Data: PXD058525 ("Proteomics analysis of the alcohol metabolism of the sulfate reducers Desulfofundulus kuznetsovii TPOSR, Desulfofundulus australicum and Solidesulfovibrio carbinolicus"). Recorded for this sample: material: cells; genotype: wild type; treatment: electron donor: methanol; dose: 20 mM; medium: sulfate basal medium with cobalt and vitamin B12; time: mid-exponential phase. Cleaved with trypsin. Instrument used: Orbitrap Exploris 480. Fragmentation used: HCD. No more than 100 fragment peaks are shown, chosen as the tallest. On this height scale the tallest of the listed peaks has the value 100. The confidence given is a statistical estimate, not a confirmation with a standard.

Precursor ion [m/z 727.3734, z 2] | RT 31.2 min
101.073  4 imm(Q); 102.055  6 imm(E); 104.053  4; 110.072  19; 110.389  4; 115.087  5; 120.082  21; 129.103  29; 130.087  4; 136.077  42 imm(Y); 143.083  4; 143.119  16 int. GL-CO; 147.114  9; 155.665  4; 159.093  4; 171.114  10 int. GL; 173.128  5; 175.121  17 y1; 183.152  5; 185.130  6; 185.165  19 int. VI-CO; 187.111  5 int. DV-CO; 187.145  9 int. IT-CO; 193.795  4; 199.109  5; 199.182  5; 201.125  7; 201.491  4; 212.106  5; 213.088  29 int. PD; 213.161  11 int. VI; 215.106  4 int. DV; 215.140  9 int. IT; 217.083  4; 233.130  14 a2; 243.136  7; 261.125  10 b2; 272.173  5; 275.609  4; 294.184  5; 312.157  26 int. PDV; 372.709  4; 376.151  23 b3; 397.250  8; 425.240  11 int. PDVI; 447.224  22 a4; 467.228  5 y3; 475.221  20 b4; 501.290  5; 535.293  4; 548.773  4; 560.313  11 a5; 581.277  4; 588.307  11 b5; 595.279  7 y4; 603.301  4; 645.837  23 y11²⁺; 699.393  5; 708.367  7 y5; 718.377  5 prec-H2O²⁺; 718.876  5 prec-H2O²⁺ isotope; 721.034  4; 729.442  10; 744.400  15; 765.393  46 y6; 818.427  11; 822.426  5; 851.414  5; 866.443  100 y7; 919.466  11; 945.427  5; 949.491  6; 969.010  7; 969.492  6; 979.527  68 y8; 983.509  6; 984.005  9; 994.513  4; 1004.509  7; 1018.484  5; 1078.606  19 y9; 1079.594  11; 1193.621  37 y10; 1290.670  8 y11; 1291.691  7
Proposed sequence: YPDVITGLQYER
Assignment confidence: secure
Modified residues: none | Formula: C66H100N16O21 | Calculated mass: 1452.7249 Da | Precursor mass error: +5.1 ppm | Explained intensity: 65% | Cleavages seen: 10 of 11